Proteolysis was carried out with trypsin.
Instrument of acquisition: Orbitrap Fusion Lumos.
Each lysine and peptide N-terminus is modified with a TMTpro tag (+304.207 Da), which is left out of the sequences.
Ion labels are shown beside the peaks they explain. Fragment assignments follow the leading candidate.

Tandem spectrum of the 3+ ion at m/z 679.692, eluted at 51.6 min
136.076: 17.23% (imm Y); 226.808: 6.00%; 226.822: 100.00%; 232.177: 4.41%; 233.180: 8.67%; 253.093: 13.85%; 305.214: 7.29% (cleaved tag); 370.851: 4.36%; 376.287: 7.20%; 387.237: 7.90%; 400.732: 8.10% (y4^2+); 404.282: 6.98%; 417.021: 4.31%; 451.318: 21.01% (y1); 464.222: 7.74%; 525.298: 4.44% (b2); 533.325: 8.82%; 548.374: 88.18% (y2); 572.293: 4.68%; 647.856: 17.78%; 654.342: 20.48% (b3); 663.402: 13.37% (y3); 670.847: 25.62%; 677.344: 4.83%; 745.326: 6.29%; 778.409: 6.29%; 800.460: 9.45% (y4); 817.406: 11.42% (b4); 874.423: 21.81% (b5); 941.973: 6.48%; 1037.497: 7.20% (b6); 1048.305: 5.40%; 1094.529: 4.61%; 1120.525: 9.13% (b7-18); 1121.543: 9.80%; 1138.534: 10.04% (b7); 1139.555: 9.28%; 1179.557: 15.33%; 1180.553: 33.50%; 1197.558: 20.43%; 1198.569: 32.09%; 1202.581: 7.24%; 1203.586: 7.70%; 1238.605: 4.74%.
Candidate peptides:
1. GYEYGYTVHDPK (confidence 99%)
PTMs: only the fixed ones; Formula: C82[13C]14H139N17[15N]4O27; Share of listed intensity explained: 38%; Bond coverage: 10 of 11; Taxon: Bdellovibrio bacteriovorus; Peptide ends: one end was not made by the enzyme; Residues whose order the peaks leave open: G1-Y2